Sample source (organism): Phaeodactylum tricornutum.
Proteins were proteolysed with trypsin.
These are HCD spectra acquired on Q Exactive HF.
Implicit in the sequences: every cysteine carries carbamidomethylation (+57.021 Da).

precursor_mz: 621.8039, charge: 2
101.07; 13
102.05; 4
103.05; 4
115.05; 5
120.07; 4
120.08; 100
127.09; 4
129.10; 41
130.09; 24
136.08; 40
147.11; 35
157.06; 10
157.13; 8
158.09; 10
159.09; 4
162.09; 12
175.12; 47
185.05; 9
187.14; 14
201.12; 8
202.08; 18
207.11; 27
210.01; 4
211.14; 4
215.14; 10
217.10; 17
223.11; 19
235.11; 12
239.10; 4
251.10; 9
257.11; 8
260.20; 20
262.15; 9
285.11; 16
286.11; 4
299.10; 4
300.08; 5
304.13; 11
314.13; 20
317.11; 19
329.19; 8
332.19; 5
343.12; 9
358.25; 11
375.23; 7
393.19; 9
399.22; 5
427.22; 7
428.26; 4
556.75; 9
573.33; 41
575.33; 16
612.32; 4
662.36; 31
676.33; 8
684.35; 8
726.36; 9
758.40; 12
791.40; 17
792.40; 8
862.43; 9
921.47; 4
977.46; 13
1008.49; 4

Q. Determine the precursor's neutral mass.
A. With 1.00728 as the proton mass, (m/z − 1.00728) × 2 = 1241.593 Da.

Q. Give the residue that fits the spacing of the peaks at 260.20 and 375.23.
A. Spacing 115.03 -> aspartate (D), residue mass 115.03.

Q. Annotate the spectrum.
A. [(147.11, "y1"), (260.20, "y2"), (375.23, "y3"), (573.33, "y5"), (758.40, "y7"), (921.47, "y8"), (1008.49, "y9"), (235.11, "b2"), (129.10, "y1-H2O"), (130.09, "y1-NH3"), (684.35, "y6-NH3"), (217.10, "b2-H2O"), (304.13, "b3-H2O"), (207.11, "a2"), (223.11, "internal-SY-CO"), (251.10, "internal-SY"), (314.13, "internal-PTD"), (427.22, "internal-PTDI"), (101.07, "Q immonium"), (120.08, "F immonium"), (136.08, "Y immonium")]

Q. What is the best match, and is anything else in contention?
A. FSSYGQPTDIK, probability 0.99

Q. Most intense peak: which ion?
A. You are looking at F immonium at m/z 120.08, which corresponds to the immonium ion of phenylalanine.

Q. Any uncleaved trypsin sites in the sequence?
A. Missed sites: 0.